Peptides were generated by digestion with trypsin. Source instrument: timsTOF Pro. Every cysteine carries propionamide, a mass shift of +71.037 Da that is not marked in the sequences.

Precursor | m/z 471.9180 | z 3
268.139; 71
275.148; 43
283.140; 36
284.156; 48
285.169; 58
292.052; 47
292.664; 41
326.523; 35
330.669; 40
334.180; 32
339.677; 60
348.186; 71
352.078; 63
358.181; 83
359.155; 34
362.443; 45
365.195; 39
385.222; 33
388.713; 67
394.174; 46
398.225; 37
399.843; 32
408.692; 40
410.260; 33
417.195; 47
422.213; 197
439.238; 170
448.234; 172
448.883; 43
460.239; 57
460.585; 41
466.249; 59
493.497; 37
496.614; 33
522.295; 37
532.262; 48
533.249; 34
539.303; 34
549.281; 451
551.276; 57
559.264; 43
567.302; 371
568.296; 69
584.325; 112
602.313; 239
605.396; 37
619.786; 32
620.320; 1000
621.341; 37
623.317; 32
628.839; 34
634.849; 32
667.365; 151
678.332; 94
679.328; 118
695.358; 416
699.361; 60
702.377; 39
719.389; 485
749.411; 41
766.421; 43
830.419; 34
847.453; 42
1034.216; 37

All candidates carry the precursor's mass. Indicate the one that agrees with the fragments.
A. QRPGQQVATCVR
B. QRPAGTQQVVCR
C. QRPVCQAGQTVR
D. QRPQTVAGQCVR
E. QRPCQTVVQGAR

Best fit: A
A count of matched b and y ions gives 12 for A, 3 for B, 2 for C, 3 for D and 2 for E.

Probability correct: 0.99
Peak annotations:
620.320 y5
719.389 y6
549.281 y4
695.358 b6
567.302 b5
602.313 y5-H2O
422.213 b4-NH3
448.234 y3
439.238 b4
667.365 a6
678.332 b6-NH3
268.139 b2-NH3
348.186 b6^2
388.713 b7-H2O^2
466.249 precursor-NH3^3
285.169 b2
532.262 y4-NH3
284.156 b5^2
275.148 y4^2
847.453 y7
365.195 b3-NH3
283.140 internal-PGQ
539.303 a5
830.419 y7-NH3